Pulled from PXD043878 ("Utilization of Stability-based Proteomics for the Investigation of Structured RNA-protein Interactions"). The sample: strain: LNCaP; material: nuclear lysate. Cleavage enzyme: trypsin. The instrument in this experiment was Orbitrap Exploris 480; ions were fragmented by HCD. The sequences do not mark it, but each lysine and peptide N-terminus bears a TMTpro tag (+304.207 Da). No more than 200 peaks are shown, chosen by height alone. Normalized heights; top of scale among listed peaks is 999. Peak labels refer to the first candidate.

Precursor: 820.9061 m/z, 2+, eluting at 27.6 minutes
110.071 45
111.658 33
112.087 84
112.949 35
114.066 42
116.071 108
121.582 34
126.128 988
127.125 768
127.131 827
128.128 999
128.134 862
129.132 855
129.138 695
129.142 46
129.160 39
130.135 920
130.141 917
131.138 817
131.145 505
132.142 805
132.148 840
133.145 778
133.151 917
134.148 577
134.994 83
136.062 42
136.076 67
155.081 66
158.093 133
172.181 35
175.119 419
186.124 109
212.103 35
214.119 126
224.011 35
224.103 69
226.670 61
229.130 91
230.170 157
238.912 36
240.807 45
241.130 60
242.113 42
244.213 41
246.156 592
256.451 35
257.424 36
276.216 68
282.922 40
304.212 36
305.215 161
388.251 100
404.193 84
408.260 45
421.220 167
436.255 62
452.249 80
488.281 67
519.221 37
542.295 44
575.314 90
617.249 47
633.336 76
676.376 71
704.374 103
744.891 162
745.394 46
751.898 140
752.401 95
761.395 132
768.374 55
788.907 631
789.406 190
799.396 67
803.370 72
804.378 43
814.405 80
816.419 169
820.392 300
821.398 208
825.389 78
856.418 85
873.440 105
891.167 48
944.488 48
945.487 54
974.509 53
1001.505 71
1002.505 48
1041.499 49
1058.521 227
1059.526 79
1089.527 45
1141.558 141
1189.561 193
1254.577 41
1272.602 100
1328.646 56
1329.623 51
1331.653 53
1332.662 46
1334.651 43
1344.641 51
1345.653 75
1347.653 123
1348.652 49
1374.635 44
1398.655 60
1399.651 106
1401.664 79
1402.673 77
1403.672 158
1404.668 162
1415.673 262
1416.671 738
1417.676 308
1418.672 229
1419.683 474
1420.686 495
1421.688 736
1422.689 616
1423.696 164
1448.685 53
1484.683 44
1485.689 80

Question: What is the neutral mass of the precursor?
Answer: Applying (m/z − 1.00728) × 2 yields 1639.798 Da.

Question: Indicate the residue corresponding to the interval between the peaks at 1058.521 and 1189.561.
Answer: The residue matching the gap of 131.040 is methionine (M), residue mass 131.040.

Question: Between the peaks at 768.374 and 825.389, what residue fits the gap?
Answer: Between the peaks lies a gap of 57.015, matching glycine (G), for which the residue mass is 57.021.

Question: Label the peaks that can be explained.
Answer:
175.12: y1 +R
246.16: y2 +A
488.28: y4 +LE
575.31: y5 +S
816.42: y8 +PGS
873.44: y9 +G
944.49: y10 +A
1001.51: y11 +G
1058.52: y12 +G
1189.56: y13 +M
452.25: b1 +M[+15.9949]
768.37: b5
825.39: b6 +G
158.09: y1-NH3
229.13: y2-NH3
799.40: y8-NH3
856.42: y9-NH3
1041.50: y12-NH3
633.34: b4-CH4SO
704.37: b5-CH4SO
761.40: b6-CH4SO
1089.53: b10-CH4SO
1331.65: b12-CH4SO
1448.69: b13-H2O
788.91: precursor-CH4SO(2+)
212.10: int GPG
224.10: int PGS-H2O
242.11: int PGS
112.09: immonium R-NH3
305.22: tag ion
126.13: tag reporter
127.13: tag reporter
127.13: tag reporter
128.13: tag reporter
128.13: tag reporter
129.13: tag reporter
129.14: tag reporter
129.14: tag reporter
130.14: tag reporter
130.14: tag reporter
131.14: tag reporter
131.15: tag reporter
132.14: tag reporter
132.15: tag reporter
133.15: tag reporter
133.15: tag reporter
134.15: tag reporter
789.41: precursor-CH4SO(2+) M+1
945.49: y10 M+1
1002.51: y11 M+1
1059.53: y12 M+1
1332.66: b12-CH4SO M+1

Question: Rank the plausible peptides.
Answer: M[+15.9949]MGGAGPGSSLEAR
ID confidence: almost certain, 98%

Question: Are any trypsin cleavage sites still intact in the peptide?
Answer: Missed cleavages: none.